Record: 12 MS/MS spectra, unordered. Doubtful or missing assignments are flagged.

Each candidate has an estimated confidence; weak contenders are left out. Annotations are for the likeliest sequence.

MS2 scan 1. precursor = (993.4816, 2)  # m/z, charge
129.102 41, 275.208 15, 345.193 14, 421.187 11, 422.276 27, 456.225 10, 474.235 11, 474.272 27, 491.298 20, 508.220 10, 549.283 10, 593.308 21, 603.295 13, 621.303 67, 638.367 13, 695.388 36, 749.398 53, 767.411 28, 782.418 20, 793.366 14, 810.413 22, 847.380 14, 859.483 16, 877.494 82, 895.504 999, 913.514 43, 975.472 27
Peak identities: no assignments
Likeliest peptide: no reliable match

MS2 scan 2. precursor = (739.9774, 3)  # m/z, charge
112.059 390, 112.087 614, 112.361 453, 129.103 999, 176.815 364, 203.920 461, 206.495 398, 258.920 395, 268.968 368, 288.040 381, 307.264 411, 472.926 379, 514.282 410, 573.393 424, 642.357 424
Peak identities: no assignments
Likeliest peptide: unidentified

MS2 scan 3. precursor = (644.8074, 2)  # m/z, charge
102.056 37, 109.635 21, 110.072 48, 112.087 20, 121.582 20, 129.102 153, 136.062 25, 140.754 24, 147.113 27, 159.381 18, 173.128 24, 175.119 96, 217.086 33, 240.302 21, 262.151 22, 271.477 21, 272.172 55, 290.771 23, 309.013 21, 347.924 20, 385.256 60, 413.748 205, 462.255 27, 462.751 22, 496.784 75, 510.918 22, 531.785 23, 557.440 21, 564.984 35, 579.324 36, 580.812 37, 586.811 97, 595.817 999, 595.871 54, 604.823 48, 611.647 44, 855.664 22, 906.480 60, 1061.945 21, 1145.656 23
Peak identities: no assignments
Likeliest peptide: no peptide assigned

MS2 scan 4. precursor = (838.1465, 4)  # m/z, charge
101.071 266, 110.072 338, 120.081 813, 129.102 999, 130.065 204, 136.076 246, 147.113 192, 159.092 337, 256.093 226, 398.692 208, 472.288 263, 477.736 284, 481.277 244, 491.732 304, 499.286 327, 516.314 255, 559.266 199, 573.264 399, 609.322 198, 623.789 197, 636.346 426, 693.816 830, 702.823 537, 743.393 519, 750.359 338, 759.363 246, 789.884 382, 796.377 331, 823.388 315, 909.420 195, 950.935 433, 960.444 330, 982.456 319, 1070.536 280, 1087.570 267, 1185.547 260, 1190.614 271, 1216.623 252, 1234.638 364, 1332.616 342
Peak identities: 147.113 [y1 +K], 1185.547 [y10], 1332.616 [y11 +F], 499.286 [b5], 636.346 [b6 +H], 796.377 [b7 +C[Carbamidomethyl]], 398.692 [b7++], 982.456 [b8 +W], 491.732 [b8++], 573.264 [b9++ +Y], 623.789 [b10++ +T], 702.823 [b12++ +GT], 759.363 [b13++ +L], 823.388 [b14++ +Q], 909.420 [b16++ +DG], 129.102 [y1-H2O], 516.314 [y5-H3PO4], 1087.570 [y10-H3PO4], 1234.638 [y11-H3PO4], 481.277 [b5-H2O], 693.816 [b12-H2O++], 750.359 [b13-H2O++], 950.935 [b17-H2O++], 101.071 [immonium Q], 110.072 [immonium H], 120.081 [immonium F], 136.076 [immonium Y], 159.092 [immonium W]
Likeliest peptide: KGDVVHC[Carbamidomethyl]WYTGTLQDGTVFDTNIQTS[Phospho]AKK, possible; KGDVVHC[Carbamidomethyl]WYTGTLQDGTVFDTNIQT[Phospho]SAKK, unlikely
Protein: Peptidyl-prolyl cis-trans isomerase FKBP3 (FKBP3, Q00688)
Location: 127-155
Organism: Homo sapiens

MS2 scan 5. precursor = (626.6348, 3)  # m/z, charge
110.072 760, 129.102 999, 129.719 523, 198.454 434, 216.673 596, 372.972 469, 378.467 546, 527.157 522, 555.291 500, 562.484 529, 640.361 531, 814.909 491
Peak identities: no assignments
Likeliest peptide: no reliable match

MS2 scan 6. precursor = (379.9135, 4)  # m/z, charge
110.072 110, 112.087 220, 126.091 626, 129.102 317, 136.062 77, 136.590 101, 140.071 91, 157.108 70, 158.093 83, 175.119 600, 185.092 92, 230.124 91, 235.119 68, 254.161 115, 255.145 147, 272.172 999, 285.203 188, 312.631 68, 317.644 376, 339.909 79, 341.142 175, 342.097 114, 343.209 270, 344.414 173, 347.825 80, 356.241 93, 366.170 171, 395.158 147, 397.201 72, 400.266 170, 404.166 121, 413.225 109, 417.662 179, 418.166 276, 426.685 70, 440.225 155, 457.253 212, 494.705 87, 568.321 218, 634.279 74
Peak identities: no assignments
Likeliest peptide: no confident match

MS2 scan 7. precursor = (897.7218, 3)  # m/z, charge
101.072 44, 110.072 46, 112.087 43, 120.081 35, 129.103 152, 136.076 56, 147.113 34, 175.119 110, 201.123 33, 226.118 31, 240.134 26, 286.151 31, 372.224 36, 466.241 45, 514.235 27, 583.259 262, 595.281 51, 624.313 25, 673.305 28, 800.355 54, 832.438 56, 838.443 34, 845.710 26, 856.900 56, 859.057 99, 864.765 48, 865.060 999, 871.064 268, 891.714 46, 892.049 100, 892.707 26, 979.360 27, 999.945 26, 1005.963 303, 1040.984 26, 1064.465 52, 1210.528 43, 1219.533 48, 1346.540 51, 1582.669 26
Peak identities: no assignments
Likeliest peptide: no reliable match

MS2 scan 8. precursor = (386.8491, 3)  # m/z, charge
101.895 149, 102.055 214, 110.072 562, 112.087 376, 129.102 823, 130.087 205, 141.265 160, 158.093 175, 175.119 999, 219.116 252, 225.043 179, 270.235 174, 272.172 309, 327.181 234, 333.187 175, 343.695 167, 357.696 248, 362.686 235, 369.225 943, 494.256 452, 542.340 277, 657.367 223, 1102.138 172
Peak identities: no assignments
Likeliest peptide: no reliable match

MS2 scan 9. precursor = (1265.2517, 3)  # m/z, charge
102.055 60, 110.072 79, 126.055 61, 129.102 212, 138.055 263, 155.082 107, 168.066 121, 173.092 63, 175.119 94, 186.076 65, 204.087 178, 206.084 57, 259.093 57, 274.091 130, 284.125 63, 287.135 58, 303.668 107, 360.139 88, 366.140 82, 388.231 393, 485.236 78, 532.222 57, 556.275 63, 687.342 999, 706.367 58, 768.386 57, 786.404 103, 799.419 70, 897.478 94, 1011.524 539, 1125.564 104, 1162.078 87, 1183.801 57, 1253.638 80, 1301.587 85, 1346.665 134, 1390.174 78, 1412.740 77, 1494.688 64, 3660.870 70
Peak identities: no assignments
Likeliest peptide: no reliable match

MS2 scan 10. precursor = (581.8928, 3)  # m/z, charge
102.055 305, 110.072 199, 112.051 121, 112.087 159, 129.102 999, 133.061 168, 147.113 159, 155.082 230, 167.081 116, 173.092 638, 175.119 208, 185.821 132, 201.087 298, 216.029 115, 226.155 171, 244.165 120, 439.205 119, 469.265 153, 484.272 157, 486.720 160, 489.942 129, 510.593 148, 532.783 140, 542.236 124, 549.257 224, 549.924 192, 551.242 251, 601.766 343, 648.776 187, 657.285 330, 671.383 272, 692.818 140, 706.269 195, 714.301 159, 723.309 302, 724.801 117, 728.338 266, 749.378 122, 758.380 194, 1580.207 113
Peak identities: no assignments
Likeliest peptide: unassigned

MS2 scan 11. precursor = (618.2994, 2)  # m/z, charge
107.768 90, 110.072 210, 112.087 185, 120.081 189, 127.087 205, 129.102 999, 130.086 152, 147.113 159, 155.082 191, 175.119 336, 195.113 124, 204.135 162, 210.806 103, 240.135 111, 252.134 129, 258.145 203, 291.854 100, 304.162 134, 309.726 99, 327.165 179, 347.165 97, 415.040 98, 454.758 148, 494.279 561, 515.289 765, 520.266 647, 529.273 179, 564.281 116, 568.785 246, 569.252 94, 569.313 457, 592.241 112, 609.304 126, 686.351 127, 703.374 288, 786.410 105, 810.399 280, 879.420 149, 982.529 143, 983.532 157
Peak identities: no assignments
Likeliest peptide: unidentified

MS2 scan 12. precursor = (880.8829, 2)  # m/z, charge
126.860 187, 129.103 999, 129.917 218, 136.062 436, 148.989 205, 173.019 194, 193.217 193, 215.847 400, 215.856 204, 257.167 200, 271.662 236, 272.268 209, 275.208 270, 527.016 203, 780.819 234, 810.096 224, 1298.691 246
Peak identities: no assignments
Likeliest peptide: no peptide assigned

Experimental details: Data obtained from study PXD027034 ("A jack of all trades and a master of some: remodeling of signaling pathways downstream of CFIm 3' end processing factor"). Derived from Homo sapiens. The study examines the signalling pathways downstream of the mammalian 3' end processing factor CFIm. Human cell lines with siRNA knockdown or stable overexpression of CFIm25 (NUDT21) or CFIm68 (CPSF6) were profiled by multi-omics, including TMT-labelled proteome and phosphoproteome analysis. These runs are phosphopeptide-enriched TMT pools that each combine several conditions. The mass spectrometer used for acquisition was Q Exactive HF.